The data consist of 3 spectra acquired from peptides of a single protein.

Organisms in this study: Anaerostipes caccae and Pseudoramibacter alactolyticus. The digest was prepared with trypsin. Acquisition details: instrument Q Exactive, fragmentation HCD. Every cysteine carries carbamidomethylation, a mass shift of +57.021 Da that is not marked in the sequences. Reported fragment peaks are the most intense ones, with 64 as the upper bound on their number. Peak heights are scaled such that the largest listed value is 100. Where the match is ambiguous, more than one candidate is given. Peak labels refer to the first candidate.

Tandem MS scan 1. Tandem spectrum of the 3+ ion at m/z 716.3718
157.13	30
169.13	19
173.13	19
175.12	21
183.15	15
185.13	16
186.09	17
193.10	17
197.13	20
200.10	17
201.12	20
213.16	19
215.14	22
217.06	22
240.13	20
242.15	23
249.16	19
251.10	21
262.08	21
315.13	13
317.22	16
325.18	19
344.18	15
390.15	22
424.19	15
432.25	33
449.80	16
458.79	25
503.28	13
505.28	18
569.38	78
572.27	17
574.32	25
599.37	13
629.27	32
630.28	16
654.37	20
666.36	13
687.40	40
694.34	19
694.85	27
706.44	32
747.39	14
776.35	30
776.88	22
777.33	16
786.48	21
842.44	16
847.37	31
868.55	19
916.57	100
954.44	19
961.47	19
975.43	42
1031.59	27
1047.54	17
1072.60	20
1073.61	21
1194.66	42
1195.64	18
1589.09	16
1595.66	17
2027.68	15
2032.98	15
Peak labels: 175.12 y1, 569.38 y5, 706.44 y6, 916.57 y8, 458.79 y8 2+, 1031.59 y9, 1194.66 y10, 654.37 y11 2+, 262.08 b2, 390.15 b3
Best hit: M[+15.9949]NQTVSYLYDPLHPAILR
Confidence in the match: 0.99

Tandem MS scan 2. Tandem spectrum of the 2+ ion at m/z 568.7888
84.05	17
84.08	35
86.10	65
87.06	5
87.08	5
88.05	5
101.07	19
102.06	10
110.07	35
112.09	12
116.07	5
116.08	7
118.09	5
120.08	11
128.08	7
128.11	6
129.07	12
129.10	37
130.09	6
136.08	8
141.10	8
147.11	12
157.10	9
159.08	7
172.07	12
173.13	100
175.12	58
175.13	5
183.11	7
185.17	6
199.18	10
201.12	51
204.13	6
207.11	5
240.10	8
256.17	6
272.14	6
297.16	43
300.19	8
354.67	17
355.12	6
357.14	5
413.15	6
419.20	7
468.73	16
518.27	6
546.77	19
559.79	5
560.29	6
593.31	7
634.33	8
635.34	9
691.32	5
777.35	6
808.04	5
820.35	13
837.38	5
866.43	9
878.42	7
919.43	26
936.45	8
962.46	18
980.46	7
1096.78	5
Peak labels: 175.12 y1, 593.31 y4, 297.16 y4 2+, 354.67 y5 2+, 419.20 y6 2+, 936.45 y7, 468.73 y7 2+, 518.27 y8 2+, 201.12 b2, 300.19 b3, 962.46 b8, 272.14 y2-H2O, 820.35 y6-NH3, 919.43 y7-NH3, 183.11 b2-H2O, 173.13 a2, 559.79 prec-H2O 2+, 84.05 immonium E-H2O, 102.06 immonium E, 112.09 immonium R-NH3, 120.08 immonium F, 560.29 prec-H2O 2+ isotope
Best hit: TVVEDFRDR
Confidence in the match: 0.99

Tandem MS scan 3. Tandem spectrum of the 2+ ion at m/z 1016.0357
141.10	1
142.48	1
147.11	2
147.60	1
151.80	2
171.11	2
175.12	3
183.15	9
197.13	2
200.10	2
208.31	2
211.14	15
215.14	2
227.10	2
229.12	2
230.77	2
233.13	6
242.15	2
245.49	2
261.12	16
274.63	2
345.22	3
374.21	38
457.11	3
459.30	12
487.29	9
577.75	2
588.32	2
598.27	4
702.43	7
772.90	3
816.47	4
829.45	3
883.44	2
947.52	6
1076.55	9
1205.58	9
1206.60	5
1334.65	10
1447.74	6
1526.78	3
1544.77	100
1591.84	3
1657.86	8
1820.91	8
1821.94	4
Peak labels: 175.12 y1, 345.22 y3, 702.43 y6, 816.47 y7, 947.52 y8, 1076.55 y9, 1205.58 y10, 1334.65 y11, 1447.74 y12, 1544.77 y13, 772.90 y13 2+, 1657.86 y14, 829.45 y14 2+, 1820.91 y15, 211.14 b2, 374.21 b3, 487.29 b4, 1526.78 y13-H2O, 183.15 a2, 459.30 a4, 171.11 LG internal, 233.13 PY-CO internal, 261.12 PY internal, 598.27 PLEEE internal
Best hit: LPYLPLEEEMNPFLGLR
Confidence in the match: 0.99

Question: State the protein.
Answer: Phosphoenolpyruvate-protein phosphotransferase (ptsP, E6MJ15, Pseudoramibacter alactolyticus).

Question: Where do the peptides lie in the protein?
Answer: TVVEDFRDR (318-326), LPYLPLEEEMNPFLGLR (342-358), MNQTVSYLYDPLHPAILR (466-483).

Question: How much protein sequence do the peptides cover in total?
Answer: That is 44 of 578 residues, so 8%.